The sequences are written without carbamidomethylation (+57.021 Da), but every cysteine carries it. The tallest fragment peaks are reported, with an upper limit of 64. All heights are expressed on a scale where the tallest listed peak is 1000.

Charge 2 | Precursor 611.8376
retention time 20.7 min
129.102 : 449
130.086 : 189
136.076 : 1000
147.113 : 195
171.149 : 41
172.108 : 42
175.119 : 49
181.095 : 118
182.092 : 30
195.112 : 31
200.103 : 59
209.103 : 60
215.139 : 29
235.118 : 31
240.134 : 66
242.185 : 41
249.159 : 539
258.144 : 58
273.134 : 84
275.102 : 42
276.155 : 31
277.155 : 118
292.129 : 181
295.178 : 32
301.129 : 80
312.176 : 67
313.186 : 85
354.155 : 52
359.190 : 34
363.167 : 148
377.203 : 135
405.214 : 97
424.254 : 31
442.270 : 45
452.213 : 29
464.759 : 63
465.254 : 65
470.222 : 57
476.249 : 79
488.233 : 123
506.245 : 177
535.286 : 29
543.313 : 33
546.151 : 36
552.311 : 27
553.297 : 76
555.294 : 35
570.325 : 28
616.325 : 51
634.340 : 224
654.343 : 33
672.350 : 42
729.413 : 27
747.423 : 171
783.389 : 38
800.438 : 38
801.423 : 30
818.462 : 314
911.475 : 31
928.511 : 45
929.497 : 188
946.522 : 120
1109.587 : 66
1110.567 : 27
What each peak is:
* 129.102 = y1-H2O
* 130.086 = y1-NH3
* 136.076 = imm. Y
* 147.113 = y1
* 172.108 = internal QA-CO
* 200.103 = internal QA
* 242.185 = internal IK
* 249.159 = a2
* 258.144 = y2-H2O
* 276.155 = y2
* 277.155 = b2
* 292.129 = internal YQ
* 313.186 = internal QAI
* 359.190 = y3-H2O
* 363.167 = internal YQA
* 377.203 = y3
* 405.214 = b3
* 464.759 = y8-H2O++
* 465.254 = b8-H2O++
* 476.249 = b4
* 488.233 = y4-H2O
* 506.245 = y4
* 555.294 = y9++
* 616.325 = y5-H2O
* 634.340 = y5
* 729.413 = y6-H2O
* 747.423 = y6
* 818.462 = y7
* 928.511 = y8-H2O
* 946.522 = y8
* 1109.587 = y9
Peptide: IYQAIKETEK
Confidence: firm, 99%
Modified residues: none | Elemental formula: C55H91N13O18 | Calculated monoisotopic mass: 1221.6605 Da | Share of listed intensity explained: 75% | Cleavages seen: 9 of 9 | Protein match: Aspartate--ammonia ligase (asnA, B4F0D5) | Protein positions: 140-149 | Taxon: Proteus mirabilis

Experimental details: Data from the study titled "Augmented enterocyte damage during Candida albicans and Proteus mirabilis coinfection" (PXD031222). The study's record names Candida albicans and Proteus mirabilis HI4320. Conditions of this sample: strain: HI4320; medium: KBM cell culture medium; treatment: none (unconditioned medium); time: 5 h. The peptides come from proteins digested with trypsin. What were the spectra measured on? Q Exactive HF.